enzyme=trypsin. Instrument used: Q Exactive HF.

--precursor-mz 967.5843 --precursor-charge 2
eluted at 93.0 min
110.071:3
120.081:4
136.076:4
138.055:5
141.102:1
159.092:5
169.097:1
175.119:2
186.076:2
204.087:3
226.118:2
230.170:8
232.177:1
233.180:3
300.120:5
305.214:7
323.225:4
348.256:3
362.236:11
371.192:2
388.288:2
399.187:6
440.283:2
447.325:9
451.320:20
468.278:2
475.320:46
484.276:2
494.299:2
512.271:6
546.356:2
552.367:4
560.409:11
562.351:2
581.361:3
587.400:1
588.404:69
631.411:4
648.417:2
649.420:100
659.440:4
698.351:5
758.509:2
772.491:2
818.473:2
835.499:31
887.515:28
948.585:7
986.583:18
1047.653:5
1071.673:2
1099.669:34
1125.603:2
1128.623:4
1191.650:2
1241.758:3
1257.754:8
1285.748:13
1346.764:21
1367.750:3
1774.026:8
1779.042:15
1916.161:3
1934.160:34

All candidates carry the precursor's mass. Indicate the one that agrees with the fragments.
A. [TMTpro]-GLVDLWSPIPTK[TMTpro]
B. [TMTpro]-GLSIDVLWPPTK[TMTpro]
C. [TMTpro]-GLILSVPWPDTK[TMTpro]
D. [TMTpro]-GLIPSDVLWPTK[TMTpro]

(D)
Matched b and y fragment ions: 6 for A, 7 for B, 6 for C and 15 for D.

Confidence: 99%
Fragment assignments: immonium W (159.09); PSD internal (300.12); whole tag (305.21); b1 (362.24); PSDV internal (399.19); a2 (447.33); y1 (451.32); b2 (475.32); PSDVL internal (512.27); y2 (552.37); a3 (560.41); b3 (588.40); y3-H2O (631.41); y3 (649.42); PSDVLW internal (698.35); b5 (772.49); y4-NH3 (818.47); y4 (835.50); b6 (887.52); y5 (948.59); b7 (986.58); y6 (1047.65); a8 (1071.67); b8 (1099.67); a9 (1257.75); b9 (1285.75); y9 (1346.76); prec (1934.16)